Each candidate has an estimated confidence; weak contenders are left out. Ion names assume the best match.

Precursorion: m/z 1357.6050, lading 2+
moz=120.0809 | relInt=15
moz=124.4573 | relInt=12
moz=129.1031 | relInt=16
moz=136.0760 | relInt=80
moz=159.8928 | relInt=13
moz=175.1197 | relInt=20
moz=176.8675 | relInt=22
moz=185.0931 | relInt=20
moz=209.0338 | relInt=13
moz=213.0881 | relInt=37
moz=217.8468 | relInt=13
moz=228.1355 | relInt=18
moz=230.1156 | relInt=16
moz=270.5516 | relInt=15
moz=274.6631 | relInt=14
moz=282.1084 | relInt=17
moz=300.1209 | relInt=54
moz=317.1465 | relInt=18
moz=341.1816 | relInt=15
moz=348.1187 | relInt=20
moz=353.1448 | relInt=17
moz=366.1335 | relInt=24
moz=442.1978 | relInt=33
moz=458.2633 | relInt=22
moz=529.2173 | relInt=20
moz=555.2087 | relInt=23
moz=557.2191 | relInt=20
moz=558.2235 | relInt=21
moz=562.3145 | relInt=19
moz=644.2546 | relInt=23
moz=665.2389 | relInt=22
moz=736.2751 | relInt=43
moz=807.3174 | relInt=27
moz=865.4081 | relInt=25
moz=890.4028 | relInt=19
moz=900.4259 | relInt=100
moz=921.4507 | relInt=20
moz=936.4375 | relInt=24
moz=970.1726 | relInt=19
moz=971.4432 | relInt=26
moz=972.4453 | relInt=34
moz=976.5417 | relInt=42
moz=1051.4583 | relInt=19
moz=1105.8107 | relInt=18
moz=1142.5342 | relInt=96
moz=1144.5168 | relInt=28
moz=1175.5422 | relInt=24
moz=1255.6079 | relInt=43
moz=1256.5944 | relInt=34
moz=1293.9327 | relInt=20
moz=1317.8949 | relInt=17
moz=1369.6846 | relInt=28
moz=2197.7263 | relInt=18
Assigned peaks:
y8 900.4259
y9 971.4432
y11 1142.5342
y12 1255.6079
b3 366.1335
b6 665.2389
b7 736.2751
b8 807.3174
b3-H2O 348.1187
internal-SAA 230.1156
internal-SDP-H2O 282.1084
internal-SDP 300.1209
internal-SAAS 317.1465
imm F 120.0809
imm Y 136.0760
Leading candidate: YSDPDSAASSFSMLLGNAPHLDGQYA
Confidence: 90%
Not ruled out: none
Modified residues: none; Bonds covered: 8 of 25; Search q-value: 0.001; Protein match: PPIase cyclophilin-type domain-containing protein (Mp_5g15470, A0AAF6BIN9); Residues: 132-157; Specificity: one end was not made by the enzyme

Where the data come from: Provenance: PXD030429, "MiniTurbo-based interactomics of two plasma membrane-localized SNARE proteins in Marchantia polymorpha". Source species: Marchantia polymorpha. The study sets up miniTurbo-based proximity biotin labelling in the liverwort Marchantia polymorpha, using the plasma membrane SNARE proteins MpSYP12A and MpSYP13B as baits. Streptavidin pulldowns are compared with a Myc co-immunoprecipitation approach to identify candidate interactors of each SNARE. Cleaved with trypsin. Measured on Q Exactive (HCD).